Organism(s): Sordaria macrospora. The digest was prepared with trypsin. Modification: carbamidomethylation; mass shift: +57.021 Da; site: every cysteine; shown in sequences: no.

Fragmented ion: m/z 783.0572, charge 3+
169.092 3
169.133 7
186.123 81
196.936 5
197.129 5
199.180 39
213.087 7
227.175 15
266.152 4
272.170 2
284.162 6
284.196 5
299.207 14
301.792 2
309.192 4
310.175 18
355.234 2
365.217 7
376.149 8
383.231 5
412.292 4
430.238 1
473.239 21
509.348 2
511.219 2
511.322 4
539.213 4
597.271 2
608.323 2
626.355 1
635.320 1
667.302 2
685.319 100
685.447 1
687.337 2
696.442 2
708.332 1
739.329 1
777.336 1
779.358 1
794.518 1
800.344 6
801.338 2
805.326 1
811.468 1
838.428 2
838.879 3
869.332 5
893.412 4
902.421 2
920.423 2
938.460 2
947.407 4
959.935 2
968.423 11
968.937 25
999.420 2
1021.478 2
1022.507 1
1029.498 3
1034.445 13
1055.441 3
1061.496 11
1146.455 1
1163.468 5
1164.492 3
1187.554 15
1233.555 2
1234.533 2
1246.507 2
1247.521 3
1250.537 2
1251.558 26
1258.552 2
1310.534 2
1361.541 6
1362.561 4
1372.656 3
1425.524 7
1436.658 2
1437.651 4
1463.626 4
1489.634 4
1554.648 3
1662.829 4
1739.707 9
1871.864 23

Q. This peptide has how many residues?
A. 20 residues long.

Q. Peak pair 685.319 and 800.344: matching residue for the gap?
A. The residue matching the gap of 115.025 is aspartate (D), residue mass 115.027.

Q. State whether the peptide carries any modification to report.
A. Yes: oxidation on M11.

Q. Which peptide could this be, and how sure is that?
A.
- ILGKPVSVKDM(+15.99)ESFDPDYYK, probability 99%

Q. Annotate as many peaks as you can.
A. 310.175 = y2, 473.239 = y3, 685.319 = y5, 800.344 = y6, 947.407 = y7, 1034.445 = y8, 1163.468 = y9, 1310.534 = y10, 1425.524 = y11, 777.336 = y12^2+, 968.423 = y16^2+, 227.175 = b2, 284.196 = b3, 412.292 = b4, 509.348 = b5, 794.518 = b8, 1662.829 = b15, 667.302 = y5-H2O, 1146.455 = y9-NH3, 1871.864 = y16-CH4SO, 959.935 = y16-NH3^2+, 199.180 = a2, 169.133 = internal PV-CO, 186.123 = internal GK, 197.129 = internal PV, 213.087 = internal DP, 266.152 = internal PVS-H2O, 284.162 = internal PVS, 299.207 = internal LGK, 376.149 = internal PDY, 383.231 = internal PVSV, 511.322 = internal PVSVK, 539.213 = internal PDYY